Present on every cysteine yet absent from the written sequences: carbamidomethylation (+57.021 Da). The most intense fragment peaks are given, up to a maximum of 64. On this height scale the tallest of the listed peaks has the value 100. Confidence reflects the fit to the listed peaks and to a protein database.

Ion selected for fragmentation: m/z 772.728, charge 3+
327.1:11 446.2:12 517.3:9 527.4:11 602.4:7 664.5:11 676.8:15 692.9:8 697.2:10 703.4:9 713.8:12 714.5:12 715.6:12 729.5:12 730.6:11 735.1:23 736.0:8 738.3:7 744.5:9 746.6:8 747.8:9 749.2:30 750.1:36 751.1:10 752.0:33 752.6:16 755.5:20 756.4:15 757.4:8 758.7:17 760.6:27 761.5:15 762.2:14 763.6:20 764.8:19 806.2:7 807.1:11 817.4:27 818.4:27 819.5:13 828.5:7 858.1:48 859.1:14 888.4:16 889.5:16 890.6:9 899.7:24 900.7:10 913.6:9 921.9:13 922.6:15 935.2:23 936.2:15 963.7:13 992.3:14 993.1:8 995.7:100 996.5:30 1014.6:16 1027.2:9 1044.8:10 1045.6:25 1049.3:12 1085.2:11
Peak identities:
327.1  b3
602.4  b5
692.9  b12^2
703.4  y5
858.1  y14^2
921.9  y15^2
995.7  y16^2
Candidates:
1. [+43.0058]-ALVFQPVTELKDQTDFEHR (unlikely, 35%)
Precursor neutral mass: 2315.162 Da

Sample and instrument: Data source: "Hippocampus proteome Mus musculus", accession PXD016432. Taxonomy: Mus musculus. Protease for the digest: trypsin. Instrument = Orbitrap Fusion ETD; fragmentation = CID. Fragment masses are of low resolution, good to about 0.5 m/z.